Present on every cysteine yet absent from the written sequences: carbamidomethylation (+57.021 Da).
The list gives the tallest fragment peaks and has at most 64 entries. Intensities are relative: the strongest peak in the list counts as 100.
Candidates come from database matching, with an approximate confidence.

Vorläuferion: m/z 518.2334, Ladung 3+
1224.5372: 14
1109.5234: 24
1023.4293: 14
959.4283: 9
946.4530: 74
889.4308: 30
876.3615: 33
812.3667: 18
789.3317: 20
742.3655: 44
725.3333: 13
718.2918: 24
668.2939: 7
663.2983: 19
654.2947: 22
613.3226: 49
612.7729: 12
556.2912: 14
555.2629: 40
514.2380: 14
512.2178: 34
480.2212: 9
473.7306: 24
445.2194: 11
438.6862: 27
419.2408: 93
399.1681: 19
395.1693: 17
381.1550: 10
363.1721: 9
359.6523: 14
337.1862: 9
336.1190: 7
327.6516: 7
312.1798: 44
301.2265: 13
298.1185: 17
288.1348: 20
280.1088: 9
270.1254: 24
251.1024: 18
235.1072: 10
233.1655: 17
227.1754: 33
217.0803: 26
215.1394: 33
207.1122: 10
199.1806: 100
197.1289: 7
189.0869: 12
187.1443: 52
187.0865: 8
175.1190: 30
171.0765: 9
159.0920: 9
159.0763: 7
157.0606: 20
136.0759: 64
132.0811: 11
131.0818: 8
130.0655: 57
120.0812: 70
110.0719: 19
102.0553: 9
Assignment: EWTLFSAGM(ox)SDHR
Posterior probability: 0.99
Other contenders: none found
PTMs: oxidation on M9 | Chemical formula: C67H97N19O22S | Calculated mass: 1551.6776 Da | Error: +0.5 ppm | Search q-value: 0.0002 | Measured neutral mass: 1551.678 Da
Ions assigned: 102.0553 [a1], 110.0719 [imm(H)], 120.0812 [imm(F)], 159.0920 [imm(W)], 175.1190 [y1], 288.1348 [a2], 298.1185 [b2-H2O], 312.1798 [y2], 327.6516 [y6-CH4SO++], 359.6523 [y6++], 363.1721 [y7-CH4SO++], 395.1693 [y7++], 399.1681 [b3-H2O], 438.6862 [y8++], 480.2212 [y9-CH4SO++], 512.2178 [y9++], 514.2380 [y4], 654.2947 [y6-CH4SO], 718.2918 [y6], 725.3333 [y7-CH4SO], 789.3317 [y7], 812.3667 [y8-CH4SO], 876.3615 [y8], 959.4283 [y9-CH4SO], 1023.4293 [y9]
Further peaks fit a co-eluting peptide: ILTDYGFEGHPFR, 3+, precursor 517.92. Ions: 227.1754 [b2], 419.2408 [y3], 613.3226 [y5], 742.3655 [y6], 889.4308 [y7], 946.4530 [y8], 1109.5234 [y9], 1224.5372 [y10]

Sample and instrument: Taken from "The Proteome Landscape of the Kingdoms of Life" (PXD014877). The protease here was trypsin. Spectra were recorded on Q Exactive using HCD fragmentation.